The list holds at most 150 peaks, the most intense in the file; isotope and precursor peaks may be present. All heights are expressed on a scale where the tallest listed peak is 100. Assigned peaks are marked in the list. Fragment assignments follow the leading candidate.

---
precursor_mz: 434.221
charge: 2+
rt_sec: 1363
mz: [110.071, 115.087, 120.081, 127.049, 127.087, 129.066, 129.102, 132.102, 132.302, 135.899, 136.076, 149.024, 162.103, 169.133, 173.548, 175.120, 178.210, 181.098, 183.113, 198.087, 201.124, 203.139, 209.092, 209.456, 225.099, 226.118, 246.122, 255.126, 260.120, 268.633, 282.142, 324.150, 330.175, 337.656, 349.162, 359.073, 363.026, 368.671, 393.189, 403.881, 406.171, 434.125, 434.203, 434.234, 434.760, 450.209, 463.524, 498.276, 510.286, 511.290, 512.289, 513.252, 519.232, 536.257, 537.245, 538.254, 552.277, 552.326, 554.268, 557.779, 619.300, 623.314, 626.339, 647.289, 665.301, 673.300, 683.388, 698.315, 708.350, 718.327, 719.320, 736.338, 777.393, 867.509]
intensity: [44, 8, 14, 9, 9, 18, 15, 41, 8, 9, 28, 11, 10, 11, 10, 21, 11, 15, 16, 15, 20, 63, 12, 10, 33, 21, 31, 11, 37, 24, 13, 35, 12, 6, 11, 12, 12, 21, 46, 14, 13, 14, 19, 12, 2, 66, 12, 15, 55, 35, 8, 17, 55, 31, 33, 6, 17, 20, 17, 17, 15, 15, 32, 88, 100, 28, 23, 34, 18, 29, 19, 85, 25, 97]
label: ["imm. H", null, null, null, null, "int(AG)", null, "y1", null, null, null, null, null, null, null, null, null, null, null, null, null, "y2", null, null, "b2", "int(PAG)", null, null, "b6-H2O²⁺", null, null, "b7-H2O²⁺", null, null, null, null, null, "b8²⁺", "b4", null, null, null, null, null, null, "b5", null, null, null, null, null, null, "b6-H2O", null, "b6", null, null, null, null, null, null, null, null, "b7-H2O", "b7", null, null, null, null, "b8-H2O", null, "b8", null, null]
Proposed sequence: HSPAGSQAL
Reliability: high, 99%
Other possibilities: none close
PTMs: none; Elemental formula: C36H58N12O13; Backbone bonds with an ion: 6 of 8; Neutral mass: 866.427 Da

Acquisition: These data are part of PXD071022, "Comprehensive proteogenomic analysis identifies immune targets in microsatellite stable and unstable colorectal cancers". The analysed material came from Homo sapiens. Sample conditions: material: primary tumor tissue (colon); clinical group: colorectal adenocarcinoma; extract: HLA class I peptides (W6/32 immunoprecipitation). Measurement was carried out with no protease digestion. The instrument in this experiment was Orbitrap Ascend.